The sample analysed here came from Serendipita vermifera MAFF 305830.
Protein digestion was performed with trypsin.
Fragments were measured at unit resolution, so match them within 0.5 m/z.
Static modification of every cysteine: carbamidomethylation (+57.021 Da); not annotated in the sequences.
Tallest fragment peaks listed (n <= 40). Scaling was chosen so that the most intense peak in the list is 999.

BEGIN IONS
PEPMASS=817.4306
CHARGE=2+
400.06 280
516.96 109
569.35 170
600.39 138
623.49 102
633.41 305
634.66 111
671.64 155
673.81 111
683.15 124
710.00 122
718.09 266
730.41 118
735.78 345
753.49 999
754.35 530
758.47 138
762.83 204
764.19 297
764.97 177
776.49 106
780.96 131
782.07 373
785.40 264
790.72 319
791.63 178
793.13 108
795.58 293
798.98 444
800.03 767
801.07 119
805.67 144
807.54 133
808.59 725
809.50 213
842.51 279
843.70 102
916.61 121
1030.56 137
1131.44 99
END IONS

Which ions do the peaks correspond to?
m/z 400.06: y3+
m/z 600.39: y5+
m/z 671.64: y6+
m/z 758.47: y7+
m/z 916.61: y9+
m/z 1030.56: y10+
m/z 1131.44: y11+
m/z 623.49: y12++
m/z 673.81: y13++
m/z 842.51: y8-NH3+
m/z 808.59: precursor-H2O++
m/z 843.70: y8-NH3+ isotope

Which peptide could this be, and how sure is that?
SLSTNTNGTSASLKPR, secure